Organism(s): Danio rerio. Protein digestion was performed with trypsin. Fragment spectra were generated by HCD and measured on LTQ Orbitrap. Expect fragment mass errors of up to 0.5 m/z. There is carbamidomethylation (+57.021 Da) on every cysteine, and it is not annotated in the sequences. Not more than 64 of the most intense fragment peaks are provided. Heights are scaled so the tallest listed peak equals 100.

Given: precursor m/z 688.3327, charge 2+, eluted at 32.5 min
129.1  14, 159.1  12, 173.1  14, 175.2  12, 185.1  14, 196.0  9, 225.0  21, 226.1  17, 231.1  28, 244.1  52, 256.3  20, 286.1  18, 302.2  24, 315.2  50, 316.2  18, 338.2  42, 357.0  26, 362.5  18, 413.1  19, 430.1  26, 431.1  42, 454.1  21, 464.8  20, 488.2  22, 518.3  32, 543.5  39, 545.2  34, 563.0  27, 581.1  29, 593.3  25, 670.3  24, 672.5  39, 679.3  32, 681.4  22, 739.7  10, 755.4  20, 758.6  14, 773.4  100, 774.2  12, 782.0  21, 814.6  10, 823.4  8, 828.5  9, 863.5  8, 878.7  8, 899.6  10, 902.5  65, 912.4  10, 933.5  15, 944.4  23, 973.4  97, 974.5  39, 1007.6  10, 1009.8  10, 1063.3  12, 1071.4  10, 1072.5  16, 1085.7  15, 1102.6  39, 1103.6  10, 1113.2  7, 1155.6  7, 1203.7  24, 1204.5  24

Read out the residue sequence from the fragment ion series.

The precursor at m/z 688.3327 with charge 2+ has a neutral mass of 1374.651 Da.

y fragments, read from the C-terminus, starting with one water and one proton (19.018):
y2 244.1: +225.1 = a gap that may be K/Q + P (this step gives no order)
y3 315.2: +71.1 = A
y4 430.1: +114.9 = D
y5 543.5: +113.4 = L/I
y6 672.5: +129.0 = E
y7 773.4: +100.9 = T
y8 902.5: +129.1 = E
y9 973.4: +70.9 = A
y10 1102.6: +129.2 = E
y11 1203.7: +101.1 = T
Interval from the last y ion to the full peptide (MH+): 172.0 = a gap that may be A + T, or D + G (this step gives no order)

Reading, N- to C-terminus: [172.0 Da]TEAETELDA[225.1 Da] (unresolved stretches are given as masses). L is written for L/I.

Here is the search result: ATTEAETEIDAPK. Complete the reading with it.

Gap 172.0 -> AT (172.085)
Gap 225.1 -> PK (225.148)
The whole peptide comes to 1374.651 Da, against 1374.651 measured.

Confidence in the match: 99%
Labelled peaks: 244.1 -> y2, 315.2 -> y3, 430.1 -> y4, 543.5 -> y5, 672.5 -> y6, 773.4 -> y7, 902.5 -> y8, 973.4 -> y9, 1102.6 -> y10, 1203.7 -> y11, 173.1 -> b2, 129.1 -> y1-H2O, 413.1 -> y4-NH3, 755.4 -> y7-H2O, 256.3 -> b3-H2O, 679.3 -> prec-H2O 2+, 974.5 -> y9 13C, 1103.6 -> y10 13C